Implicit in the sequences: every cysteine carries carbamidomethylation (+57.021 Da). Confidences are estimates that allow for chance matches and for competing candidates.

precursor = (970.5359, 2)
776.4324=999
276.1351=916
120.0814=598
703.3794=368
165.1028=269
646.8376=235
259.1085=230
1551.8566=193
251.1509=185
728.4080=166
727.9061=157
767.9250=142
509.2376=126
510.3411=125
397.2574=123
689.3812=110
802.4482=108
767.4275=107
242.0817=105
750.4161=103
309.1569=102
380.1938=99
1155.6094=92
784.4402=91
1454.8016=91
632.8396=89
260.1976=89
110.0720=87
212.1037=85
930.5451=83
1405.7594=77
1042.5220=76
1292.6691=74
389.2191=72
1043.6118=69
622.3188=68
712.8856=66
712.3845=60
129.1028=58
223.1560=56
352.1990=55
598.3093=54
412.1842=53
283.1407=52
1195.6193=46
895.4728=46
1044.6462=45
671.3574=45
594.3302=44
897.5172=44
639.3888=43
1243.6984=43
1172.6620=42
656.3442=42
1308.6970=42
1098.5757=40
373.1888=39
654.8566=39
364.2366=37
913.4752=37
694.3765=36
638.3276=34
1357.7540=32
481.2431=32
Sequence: FQIPPNAELKYELHLK, probability 99%
PTMs: none | Formula: C92H142N22O24 | Intensity explained: 68% | Source protein: Peptidyl-prolyl cis-trans isomerase FKBP4 (FKBP4, Q02790) | Residues: 235-250
Fragment ions:
ion	m/z
imm(H)	110.0720
imm(F)	120.0814
y1-18	129.1028
int. PN	212.1037
int. LH-28	223.1560
int. LH	251.1509
b2-17	259.1085
y2	260.1976
b2	276.1351
int. PNA	283.1407
int. PPN	309.1569
int. LHL	364.2366
int. ELH	380.1938
b3	389.2191
y3	397.2574
int. PNAE	412.1842
int. PPNAE	509.2376
y4	510.3411
int. PPNAEL	622.3188
y5	639.3888
y12^2	727.9061
y12^2 isotope	728.4080
y13-18^2	767.4275
y13-17^2	767.9250
y13^2	776.4324
y6-18	784.4402
y6	802.4482
y7	930.5451
y9	1172.6620
y10	1243.6984
y11	1357.7540
y12	1454.8016
y13	1551.8566

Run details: Taxonomy: Homo sapiens. Peptides were produced with trypsin as the protease. Ions fragmented via HCD.